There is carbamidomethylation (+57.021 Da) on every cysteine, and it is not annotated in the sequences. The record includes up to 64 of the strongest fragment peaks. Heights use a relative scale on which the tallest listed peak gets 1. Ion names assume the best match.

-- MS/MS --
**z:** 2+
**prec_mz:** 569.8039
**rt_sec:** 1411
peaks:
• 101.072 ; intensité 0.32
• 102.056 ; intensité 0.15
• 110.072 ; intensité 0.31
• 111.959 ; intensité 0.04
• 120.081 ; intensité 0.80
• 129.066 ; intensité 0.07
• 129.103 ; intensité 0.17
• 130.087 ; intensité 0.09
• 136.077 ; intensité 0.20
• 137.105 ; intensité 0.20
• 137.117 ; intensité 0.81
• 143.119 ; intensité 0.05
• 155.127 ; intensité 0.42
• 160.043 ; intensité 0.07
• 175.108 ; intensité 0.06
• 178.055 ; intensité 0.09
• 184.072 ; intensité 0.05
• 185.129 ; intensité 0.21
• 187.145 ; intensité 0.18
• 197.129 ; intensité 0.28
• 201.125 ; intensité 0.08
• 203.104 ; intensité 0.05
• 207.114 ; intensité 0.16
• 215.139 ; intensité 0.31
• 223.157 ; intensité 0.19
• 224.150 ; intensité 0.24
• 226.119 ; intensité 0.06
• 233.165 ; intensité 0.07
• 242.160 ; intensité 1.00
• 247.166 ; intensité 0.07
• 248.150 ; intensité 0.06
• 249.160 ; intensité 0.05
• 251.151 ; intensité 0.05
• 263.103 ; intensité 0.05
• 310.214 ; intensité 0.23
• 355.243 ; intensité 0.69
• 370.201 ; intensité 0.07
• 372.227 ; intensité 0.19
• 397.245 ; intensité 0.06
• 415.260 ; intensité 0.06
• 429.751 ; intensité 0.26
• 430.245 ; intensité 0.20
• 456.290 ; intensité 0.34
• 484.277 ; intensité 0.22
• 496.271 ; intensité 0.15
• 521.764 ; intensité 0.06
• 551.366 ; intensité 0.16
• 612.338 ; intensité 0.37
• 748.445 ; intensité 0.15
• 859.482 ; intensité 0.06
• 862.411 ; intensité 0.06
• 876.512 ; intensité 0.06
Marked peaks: 185.129 -> y1 | 484.277 -> y4 | 612.338 -> y5 | 748.445 -> y6 | 876.512 -> y7 | 496.271 -> y8++ | 263.103 -> b2 | 859.482 -> y7-NH3 | 429.751 -> y7-H2O++ | 430.245 -> y7-NH3++ | 101.072 -> immonium Q | 102.056 -> immonium E | 120.081 -> immonium F
Interpretation: FDQK[+8.0142]QELGR[+10.0083] (99%)
Modifications: a heavy SILAC label on K4 and a heavy SILAC label on R9
Chemical formula: C36[13C]12H77N9[15N]6O16
Monoisotopic mass: 1137.5897 Da
Precursor error: +3.1 ppm
Matched intensity: 29%
Bond coverage: 6 of 8
Stretches of unproven order: E6-G8

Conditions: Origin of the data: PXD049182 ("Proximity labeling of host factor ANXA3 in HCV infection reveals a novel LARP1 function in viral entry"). Recorded for this sample: organism: Homo sapiens; hepatitis C virus; strain: Huh7.5; material: cell lysate streptavidin pull-down; extract: biotinylated proteins, streptavidin enrichment, in-gel trypsin digest. The digesting enzyme was trypsin. The peptide ions were fragmented by HCD; the mass spectrometer was Q Exactive.